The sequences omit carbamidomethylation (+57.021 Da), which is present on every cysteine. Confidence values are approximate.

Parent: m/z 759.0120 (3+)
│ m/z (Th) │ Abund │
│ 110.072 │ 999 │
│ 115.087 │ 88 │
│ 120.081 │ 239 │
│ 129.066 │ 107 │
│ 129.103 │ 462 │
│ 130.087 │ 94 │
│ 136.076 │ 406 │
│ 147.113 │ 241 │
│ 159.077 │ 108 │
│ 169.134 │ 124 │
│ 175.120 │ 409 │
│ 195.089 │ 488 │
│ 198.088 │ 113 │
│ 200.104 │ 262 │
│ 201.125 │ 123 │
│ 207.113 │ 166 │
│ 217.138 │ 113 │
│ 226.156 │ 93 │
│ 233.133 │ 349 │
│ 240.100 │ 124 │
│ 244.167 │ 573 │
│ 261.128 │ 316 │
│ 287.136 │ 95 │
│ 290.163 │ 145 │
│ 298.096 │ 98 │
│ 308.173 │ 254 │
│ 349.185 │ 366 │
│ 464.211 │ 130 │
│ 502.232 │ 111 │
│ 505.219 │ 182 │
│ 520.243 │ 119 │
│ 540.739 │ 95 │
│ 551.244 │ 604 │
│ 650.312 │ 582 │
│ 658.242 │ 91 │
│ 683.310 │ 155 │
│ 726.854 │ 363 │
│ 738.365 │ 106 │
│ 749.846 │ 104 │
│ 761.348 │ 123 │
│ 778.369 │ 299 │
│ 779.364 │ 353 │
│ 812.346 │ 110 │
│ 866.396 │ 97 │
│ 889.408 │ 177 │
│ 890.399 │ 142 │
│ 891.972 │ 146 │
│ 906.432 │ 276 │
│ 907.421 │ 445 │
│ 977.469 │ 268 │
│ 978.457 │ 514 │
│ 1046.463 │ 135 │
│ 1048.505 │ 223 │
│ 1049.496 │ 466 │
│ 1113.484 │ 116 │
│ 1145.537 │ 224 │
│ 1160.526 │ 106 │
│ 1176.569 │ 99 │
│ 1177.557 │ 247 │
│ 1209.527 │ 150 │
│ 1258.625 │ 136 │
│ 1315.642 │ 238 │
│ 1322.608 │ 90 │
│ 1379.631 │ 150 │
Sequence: M(+15.99)LSTAYEQSAQAAQQ(+0.98)VSDSSR [0.50] or M(+15.99)LSTAYEQSAQAAQ(+0.98)QVSDSSR [0.45] or M(+15.99)LSTAYEQSAQ(+0.98)AAQQVSDSSR [0.05]
Measured neutral mass: 2274.014 Da
Peaks accounted for (top candidate):
175.120,y1
349.185,y3
464.211,y4
551.244,y5
650.312,y6
779.364,y7
907.421,y8
978.457,y9
1049.496,y10
1177.557,y11
261.128,b2
520.243,b5
683.310,b6
812.346,b7
761.348,y7-H2O
889.408,y8-H2O
890.399,y8-NH3
1160.526,y11-NH3
502.232,b5-H2O
1209.527,b11-NH3
233.133,a2
159.077,int(SA)
200.104,int(AQ)
201.125,int(LS)
287.136,int(QSA)
136.076,immonium Y

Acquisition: The sample originates from Homo sapiens. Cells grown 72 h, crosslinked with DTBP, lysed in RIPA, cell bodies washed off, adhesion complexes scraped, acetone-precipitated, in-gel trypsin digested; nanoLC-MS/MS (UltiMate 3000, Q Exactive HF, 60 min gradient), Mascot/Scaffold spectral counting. The protease here was trypsin. The spectra were recorded on Q Exactive HF.